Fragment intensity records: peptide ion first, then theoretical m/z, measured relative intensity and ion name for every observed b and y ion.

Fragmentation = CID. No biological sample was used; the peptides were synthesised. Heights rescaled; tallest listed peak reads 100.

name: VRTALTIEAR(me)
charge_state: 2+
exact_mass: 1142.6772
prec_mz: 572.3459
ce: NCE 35
mass: [189.135, 256.177, 260.172, 302.177, 321.700, 357.224, 358.719, 389.214, 428.262, 442.764, 478.282, 502.298, 522.812, 541.346, 603.346, 642.393, 716.430, 755.477, 787.467, 884.520, 888.515, 955.557]
I: [11, 4, 63, 2, 2, 7, 2, 3, 2, 3, 1, 4, 3, 6, 9, 3, 7, 7, 8, 100, 28, 13]
ion: ["y1", "b2", "y2", "y5++", "b6++", "b3", "y6++", "y3", "b4", "b8++", "b9++", "y4", "y9++", "b5", "y5", "b6", "y6", "b7", "y7", "b8", "y8", "b9"]

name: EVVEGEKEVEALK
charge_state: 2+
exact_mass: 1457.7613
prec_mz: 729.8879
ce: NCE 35
mass: [229.118, 260.197, 328.187, 331.234, 344.697, 408.745, 457.229, 460.277, 473.266, 500.253, 501.777, 514.251, 559.345, 564.775, 566.298, 600.293, 615.832, 643.293, 656.835, 665.367, 688.388, 771.388, 816.483, 900.431, 945.525, 999.499, 1002.547, 1128.542, 1131.589, 1199.579, 1230.658, 1312.663, 1329.726]
I: [12, 6, 6, 24, 2, 3, 9, 17, 4, 4, 34, 3, 25, 13, 36, 19, 100, 18, 20, 87, 31, 8, 43, 24, 18, 11, 87, 20, 47, 17, 24, 27, 4]
ion: ["b2", "y2", "b3", "y3", "y6++", "y7++", "b4", "y4", "y8++", "b9++", "y9++", "b5", "y5", "b10++", "y10++", "b11++", "y11++", "b6", "b12++", "y12++", "y6", "b7", "y7", "b8", "y8", "b9", "y9", "b10", "y10", "b11", "y11", "b12", "y12"]

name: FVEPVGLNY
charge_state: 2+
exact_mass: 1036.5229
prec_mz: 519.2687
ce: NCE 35
mass: [182.081, 247.144, 296.124, 376.187, 409.208, 466.230, 473.239, 565.298, 572.308, 629.329, 662.351, 742.413, 791.393, 856.456, 890.462]
I: [56, 23, 61, 56, 14, 62, 5, 3, 80, 19, 81, 100, 7, 94, 2]
ion: ["y1", "b2", "y2", "b3", "y3", "y4", "b4", "y5", "b5", "b6", "y6", "b7", "y7", "b8", "y8"]

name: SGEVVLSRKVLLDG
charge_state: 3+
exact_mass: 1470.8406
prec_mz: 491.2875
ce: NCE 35
mass: [145.061, 191.066, 274.103, 304.150, 373.172, 400.753, 417.234, 444.269, 472.240, 478.780, 500.811, 528.314, 550.345, 584.856, 585.324, 599.880, 641.398, 644.398, 664.401, 672.356, 692.912, 698.912]
I: [6, 4, 18, 1, 9, 2, 5, 11, 12, 1, 20, 1, 53, 4, 6, 87, 19, 2, 100, 1, 28, 45]
ion: ["b2", "y2", "b3", "y3", "b4", "y7++", "y4", "y8++", "b5", "b9++", "y9++", "b10++", "y10++", "b11++", "b6", "y11++", "b12++", "y6", "y12++", "b7", "y13++", "b13++"]

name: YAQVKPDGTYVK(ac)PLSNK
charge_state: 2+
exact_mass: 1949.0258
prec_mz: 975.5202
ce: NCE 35
mass: [348.188, 363.166, 430.219, 462.235, 558.325, 590.330, 680.859, 728.430, 745.388, 794.441, 802.409, 827.499, 845.446, 858.470, 859.431, 893.989, 902.467, 960.479, 990.562, 1123.542, 1148.631, 1222.610, 1263.658, 1360.711, 1392.716, 1488.806, 1489.769, 1587.874, 1602.853, 1689.885]
I: [3, 12, 2, 13, 30, 2, 1, 12, 5, 2, 15, 3, 1, 3, 1, 2, 1, 2, 3, 2, 21, 10, 3, 100, 35, 11, 5, 2, 4, 2]
ion: ["y3", "b3", "b8++", "b4", "y5", "b5", "y12++", "y6", "b13++", "y14++", "b7", "y7", "b15++", "y15++", "b8", "y16++", "b16++", "b9", "y8", "b10", "y10", "b11", "y11", "y12", "b12", "y13", "b13", "y14", "b14", "b15"]

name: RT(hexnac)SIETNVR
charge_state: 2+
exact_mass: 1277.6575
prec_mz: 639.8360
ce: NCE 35
mass: [274.187, 388.230, 489.278, 548.267, 552.780, 561.786, 618.321, 661.352, 731.405, 790.394, 818.437, 891.442, 1005.485, 1104.553, 1122.564]
I: [5, 1, 100, 5, 3, 8, 40, 2, 4, 74, 16, 9, 13, 31, 53]
ion: ["y2", "y3", "y4", "b3", "b8++", "y8++", "y5", "b4", "y6", "b5", "y7", "b6", "b7", "b8", "y8"]

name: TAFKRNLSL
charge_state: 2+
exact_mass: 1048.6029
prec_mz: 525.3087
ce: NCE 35
mass: [173.092, 219.134, 301.685, 320.160, 359.703, 365.732, 416.245, 439.266, 446.261, 459.761, 474.785, 602.362, 604.357, 718.399, 730.457, 831.484, 877.525]
I: [12, 7, 1, 4, 6, 7, 14, 100, 12, 28, 22, 22, 4, 5, 24, 9, 23]
ion: ["b2", "y2", "y5++", "b3", "b6++", "y6++", "b7++", "y7++", "y4", "b8++", "y8++", "y5", "b5", "b6", "y6", "b7", "y7"]

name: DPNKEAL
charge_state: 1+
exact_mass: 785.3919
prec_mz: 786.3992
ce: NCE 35
mass: [455.225, 460.277, 574.320, 584.267, 655.305, 671.372]
I: [13, 9, 11, 23, 30, 100]
ion: ["b4", "y4", "y5", "b5", "b6", "y6"]

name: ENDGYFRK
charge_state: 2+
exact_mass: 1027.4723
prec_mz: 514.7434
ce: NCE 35
mass: [147.113, 244.093, 303.214, 335.687, 359.120, 393.201, 416.141, 441.691, 450.282, 613.346, 670.367, 726.273, 785.394, 882.374, 899.437]
I: [2, 3, 7, 58, 16, 19, 3, 10, 100, 12, 60, 6, 17, 19, 3]
ion: ["y1", "b2", "y2", "y5++", "b3", "y6++", "b4", "b7++", "y3", "y4", "y5", "b6", "y6", "b7", "y7"]

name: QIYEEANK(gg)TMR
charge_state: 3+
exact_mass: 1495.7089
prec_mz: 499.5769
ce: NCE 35
mass: [175.119, 242.150, 306.159, 325.176, 382.198, 405.213, 407.207, 417.716, 482.237, 534.256, 545.762, 546.759, 596.286, 628.290, 649.345, 661.806, 663.298, 684.832, 734.336, 763.388, 834.425, 848.378]
I: [8, 4, 19, 24, 25, 2, 68, 67, 89, 2, 3, 34, 2, 100, 18, 3, 4, 3, 1, 9, 3, 5]
ion: ["y1", "b2", "y2", "y4++", "y5++", "b3", "y3", "y6++", "y7++", "b4", "b8++", "y8++", "b9++", "y9++", "y4", "b10++", "b5", "y10++", "b6", "y5", "y6", "b7"]

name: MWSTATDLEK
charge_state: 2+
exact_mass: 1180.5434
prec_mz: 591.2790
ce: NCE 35
mass: [276.155, 318.127, 389.239, 405.159, 432.719, 504.266, 506.207, 525.759, 577.244, 605.314, 676.351, 678.292, 777.399, 793.319, 864.431, 906.403, 1035.445, 1050.510]
I: [2, 37, 4, 5, 2, 4, 5, 11, 13, 9, 10, 9, 18, 5, 100, 2, 6, 11]
ion: ["y2", "b2", "y3", "b3", "y8++", "y4", "b4", "y9++", "b5", "y5", "y6", "b6", "y7", "b7", "y8", "b8", "b9", "y9"]